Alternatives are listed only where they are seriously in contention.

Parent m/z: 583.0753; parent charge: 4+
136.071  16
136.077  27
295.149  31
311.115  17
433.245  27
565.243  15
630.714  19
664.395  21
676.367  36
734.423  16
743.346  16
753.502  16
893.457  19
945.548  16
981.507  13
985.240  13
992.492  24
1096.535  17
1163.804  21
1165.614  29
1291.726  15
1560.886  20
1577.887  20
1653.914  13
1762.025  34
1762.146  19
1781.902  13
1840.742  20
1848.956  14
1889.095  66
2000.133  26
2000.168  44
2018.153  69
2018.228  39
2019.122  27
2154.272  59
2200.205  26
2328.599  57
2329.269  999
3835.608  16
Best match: RRHPEYAVSVLLRLAKEYE (highly likely, 90%)
Modifications: none
Formula: C105H169N31O29
Bonds covered: 6 of 18
Protein match: Albumin (ALB, P02769)
Organism: Bos taurus
Peak annotations: 136.077 is imm Y, 311.115 is y2, 433.245 is b3-NH3, 630.714 is b16+++, 676.367 is b5, 893.457 is b7-NH3, 945.548 is b16++, 992.492 is b8-NH3, 1096.535 is b9, 1291.726 is b11-NH3, 1560.886 is b13-NH3, 1577.887 is b13, 1653.914 is y14, 1762.025 is b15, 2019.122 is b17, 2329.269 is p

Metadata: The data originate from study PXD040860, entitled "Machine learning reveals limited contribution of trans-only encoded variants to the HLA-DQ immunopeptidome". Sample: Homo sapiens. Recorded for this sample: run type: fraction series; strain: IHW09013; material: HLA-homozygous B lymphoblastoid cells; medium: RPMI with 15% fetal bovine serum and sodium pyruvate; extract: HLA-DQ-bound peptides (SPVL3 antibody affinity eluate); fraction: RP-HPLC fraction 27. These peptides were analyzed without prior protease digestion. MS instrument: TripleTOF 5600.